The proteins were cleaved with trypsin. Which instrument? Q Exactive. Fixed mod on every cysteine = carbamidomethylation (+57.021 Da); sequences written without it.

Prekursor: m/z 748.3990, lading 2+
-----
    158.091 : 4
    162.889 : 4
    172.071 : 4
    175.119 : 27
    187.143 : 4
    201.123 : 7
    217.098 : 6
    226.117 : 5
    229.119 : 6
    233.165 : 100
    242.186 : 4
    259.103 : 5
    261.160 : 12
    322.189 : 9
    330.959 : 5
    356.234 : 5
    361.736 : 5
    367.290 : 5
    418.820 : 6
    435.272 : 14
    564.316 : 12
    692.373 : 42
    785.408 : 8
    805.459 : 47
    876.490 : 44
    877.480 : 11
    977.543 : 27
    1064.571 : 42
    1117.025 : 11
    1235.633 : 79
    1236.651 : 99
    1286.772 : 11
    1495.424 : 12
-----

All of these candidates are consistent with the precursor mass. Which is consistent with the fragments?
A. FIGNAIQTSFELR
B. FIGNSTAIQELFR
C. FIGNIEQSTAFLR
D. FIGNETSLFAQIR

Option B, FIGNSTAIQELFR.

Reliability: near certain, 99%
Identified fragments:
ion	m/z
y1	175.119
y2	322.189
y3	435.272
y4	564.316
y5	692.373
y6	805.459
y7	876.490
y8	977.543
y9	1064.571
y11	1235.633
b2	261.160
y1-NH3	158.091
a2	233.165
internal GN	172.071
internal GNS	259.103